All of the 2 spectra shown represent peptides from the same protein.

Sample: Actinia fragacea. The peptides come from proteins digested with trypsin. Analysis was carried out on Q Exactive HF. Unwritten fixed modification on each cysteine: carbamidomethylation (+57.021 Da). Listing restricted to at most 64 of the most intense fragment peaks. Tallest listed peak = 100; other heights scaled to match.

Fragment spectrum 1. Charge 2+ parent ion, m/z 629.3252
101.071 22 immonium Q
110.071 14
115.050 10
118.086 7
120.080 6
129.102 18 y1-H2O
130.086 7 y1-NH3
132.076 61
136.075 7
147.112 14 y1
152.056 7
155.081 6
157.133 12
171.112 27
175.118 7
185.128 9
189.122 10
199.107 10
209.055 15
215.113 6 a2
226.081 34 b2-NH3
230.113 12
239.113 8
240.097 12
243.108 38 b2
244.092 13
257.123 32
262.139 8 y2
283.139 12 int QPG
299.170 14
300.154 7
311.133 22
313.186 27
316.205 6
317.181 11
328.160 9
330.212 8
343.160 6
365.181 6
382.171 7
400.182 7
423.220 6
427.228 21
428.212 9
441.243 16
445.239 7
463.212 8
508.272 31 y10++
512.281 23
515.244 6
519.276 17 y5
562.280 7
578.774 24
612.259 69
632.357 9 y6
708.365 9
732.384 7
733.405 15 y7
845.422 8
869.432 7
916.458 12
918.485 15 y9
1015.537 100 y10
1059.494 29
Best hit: NQPGQTISAVDK, confident, 99%

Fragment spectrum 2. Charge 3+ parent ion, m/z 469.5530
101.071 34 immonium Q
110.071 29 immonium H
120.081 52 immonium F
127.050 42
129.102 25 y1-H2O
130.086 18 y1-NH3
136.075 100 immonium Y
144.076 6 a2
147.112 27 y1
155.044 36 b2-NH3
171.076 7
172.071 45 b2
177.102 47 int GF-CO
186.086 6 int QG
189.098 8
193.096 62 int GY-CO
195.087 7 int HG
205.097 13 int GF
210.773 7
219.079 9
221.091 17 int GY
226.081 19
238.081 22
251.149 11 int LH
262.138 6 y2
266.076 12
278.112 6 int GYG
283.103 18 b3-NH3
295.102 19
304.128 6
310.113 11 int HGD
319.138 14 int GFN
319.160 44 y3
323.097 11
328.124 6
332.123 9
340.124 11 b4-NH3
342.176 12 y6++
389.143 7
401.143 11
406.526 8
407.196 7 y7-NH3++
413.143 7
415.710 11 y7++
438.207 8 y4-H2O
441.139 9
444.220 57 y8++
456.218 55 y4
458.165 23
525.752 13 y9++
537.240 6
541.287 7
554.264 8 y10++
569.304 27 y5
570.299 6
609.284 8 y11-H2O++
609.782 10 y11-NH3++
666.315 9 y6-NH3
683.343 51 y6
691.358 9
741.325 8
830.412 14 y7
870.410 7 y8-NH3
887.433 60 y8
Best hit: GNQGYGFNLHGDK, confident, 99%

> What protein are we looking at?
Na(+)/H(+) exchange regulatory cofactor NHE-RF1-like (LOC116300885, A0A6P8IG82, Actinia tenebrosa).

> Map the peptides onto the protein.
GNQGYGFNLHGDK (18-30), NQPGQTISAVDK (31-42).

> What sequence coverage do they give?
Out of 272 residues, 25; that is 9%.